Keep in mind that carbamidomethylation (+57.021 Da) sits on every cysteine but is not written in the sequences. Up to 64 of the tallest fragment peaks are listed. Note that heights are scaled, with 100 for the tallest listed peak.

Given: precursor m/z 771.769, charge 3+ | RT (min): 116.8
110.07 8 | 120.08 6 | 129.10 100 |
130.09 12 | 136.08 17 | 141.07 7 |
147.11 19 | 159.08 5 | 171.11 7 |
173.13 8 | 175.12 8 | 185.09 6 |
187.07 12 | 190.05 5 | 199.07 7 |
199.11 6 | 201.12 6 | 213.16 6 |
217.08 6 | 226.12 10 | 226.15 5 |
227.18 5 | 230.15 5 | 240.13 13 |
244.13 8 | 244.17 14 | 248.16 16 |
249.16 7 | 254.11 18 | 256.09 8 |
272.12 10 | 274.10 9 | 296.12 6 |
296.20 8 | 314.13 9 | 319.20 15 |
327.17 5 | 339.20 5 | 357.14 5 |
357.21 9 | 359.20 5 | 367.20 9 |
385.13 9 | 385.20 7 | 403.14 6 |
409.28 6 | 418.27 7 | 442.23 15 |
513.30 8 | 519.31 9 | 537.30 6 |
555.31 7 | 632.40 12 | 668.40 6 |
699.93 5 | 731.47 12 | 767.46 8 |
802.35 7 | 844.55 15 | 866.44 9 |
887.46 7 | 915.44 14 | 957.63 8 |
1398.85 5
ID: ADSEKPSSIPTDKLLVITVATK [very strong]
Modifications: none; Chemical formula: C102H177N25O35; Calculated mass: 2312.2839 Da; Source protein: Procollagen-lysine,2-oxoglutarate 5-dioxygenase 2 (PLOD2, O00469); Location: 26-47; Precursor neutral mass: 2312.285 Da; Order not fixed by the main ion series: A1-D2, K5-S8, P10-K13
Matched peaks:
147.11  y(1)
248.16  y(2)
319.20  y(3)
418.27  y(4)
519.31  y(5)
632.40  y(6)
731.47  y(7)
844.55  y(8)
957.63  y(9)
1398.85  y(13)
699.93  y(13)^2
187.07  b(2)
274.10  b(3)
403.14  b(4)
802.35  b(8)
915.44  b(9)
129.10  y(1)-18
130.09  y(1)-17
230.15  y(2)-18
201.12  y(4)-17^2
256.09  b(3)-18
385.13  b(4)-18
159.08  a(2)
254.11  PSS-18 internal
272.12  PSS internal
296.12  PTD-18 internal
314.13  PTD internal
357.21  DKL internal
385.20  PSSI internal
442.23  SEKP internal
555.31  PTDKL internal
668.40  PTDKLL internal

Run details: Sample species: Homo sapiens. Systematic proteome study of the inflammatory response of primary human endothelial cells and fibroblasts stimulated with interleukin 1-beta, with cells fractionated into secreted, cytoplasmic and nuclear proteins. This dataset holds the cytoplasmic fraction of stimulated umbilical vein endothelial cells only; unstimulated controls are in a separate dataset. Cells stimulated with interleukin 1-beta, fractionated into cytoplasmic fraction; proteins digested for bottom-up data-dependent LC-MS/MS on a Q Exactive Orbitrap; MaxQuant label-free quantification. Experimental condition: strain: HUVEC (primary human umbilical vein endothelial cells); material: endothelial cells; treatment: interleukin 1-beta; extract: cytoplasmic fraction; method: Q Exactive, data-dependent acquisition, label-free. The fragmentation method was HCD.